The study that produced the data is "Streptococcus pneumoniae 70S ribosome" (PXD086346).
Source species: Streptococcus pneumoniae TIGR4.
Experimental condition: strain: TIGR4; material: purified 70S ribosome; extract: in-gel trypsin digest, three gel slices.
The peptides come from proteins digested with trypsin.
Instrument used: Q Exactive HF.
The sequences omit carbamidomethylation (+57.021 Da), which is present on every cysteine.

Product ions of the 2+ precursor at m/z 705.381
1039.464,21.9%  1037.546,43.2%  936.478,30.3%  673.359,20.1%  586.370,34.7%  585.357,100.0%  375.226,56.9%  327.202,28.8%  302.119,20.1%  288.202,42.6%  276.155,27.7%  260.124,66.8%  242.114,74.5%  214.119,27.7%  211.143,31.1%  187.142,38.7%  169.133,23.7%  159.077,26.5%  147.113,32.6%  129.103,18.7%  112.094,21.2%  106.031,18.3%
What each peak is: 147.113 (y1 +K); 276.155 (y2 +E); 375.226 (y3 +V); 585.357 (y5 +PI); 1037.546 (y9); 159.077 (b2 +TG); 260.124 (b3 +T); 129.103 (y1-H2O); 242.114 (b3-H2O); 211.143 (internal PI)
Possible sequences:
1. TGTITTSYPIVEK [0.99]
Elemental formula: C63H104N14O22; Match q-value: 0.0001; Observed mass: 1408.747 Da; Residues the ladder does not order: T1-G2, T5-Y8, P9-I10